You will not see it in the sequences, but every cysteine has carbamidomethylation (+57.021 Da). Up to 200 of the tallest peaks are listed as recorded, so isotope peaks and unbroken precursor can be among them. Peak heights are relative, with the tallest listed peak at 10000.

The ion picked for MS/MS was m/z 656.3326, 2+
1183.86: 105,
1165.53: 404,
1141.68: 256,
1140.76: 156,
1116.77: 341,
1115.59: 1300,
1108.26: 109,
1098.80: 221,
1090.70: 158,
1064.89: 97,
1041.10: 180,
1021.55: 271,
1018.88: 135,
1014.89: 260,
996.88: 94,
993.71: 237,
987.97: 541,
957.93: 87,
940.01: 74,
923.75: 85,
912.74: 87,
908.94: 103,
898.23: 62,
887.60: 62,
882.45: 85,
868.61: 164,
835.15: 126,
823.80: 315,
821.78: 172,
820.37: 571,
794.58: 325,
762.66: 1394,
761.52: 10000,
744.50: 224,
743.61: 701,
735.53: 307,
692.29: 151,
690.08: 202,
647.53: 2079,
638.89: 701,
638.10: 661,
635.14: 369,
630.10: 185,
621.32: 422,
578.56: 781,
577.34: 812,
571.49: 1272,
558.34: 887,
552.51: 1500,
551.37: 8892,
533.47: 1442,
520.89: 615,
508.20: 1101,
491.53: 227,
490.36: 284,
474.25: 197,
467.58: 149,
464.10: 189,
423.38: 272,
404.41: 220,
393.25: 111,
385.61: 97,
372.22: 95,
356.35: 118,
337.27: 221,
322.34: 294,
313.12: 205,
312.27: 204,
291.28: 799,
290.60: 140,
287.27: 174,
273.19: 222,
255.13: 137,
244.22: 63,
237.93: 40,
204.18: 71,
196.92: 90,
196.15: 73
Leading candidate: (+26.02)-AVTGYKDPYSGK
Match confidence: 0.65
Precursor neutral mass: 1310.651 Da
Ions assigned: 273.19: y3-H2O, 291.28: y3, 337.27: b4-H2O, 490.36: a5, 508.20: y9^2, 533.47: y5-H2O, 551.37: y5, 552.51: y5 iso1, 558.34: y10^2, 647.53: precursor-H2O^2, 761.52: b7, 762.66: b7 iso1, 794.58: y7, 1021.55: b9, 1115.59: y10, 1116.77: y10 iso1, 1165.53: b11

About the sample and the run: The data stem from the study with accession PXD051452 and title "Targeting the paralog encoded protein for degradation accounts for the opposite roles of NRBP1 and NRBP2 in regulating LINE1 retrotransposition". Source species: Homo sapiens. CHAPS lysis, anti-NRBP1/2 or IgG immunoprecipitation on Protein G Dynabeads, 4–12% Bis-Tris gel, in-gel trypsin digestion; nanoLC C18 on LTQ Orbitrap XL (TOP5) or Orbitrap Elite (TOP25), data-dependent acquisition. Sample conditions: strain: MCF-7; material: cells; extract: immunoprecipitate, in-gel trypsin digest. Proteolysis was carried out with trypsin. Fragments were measured at unit resolution, so match them within 0.5 m/z.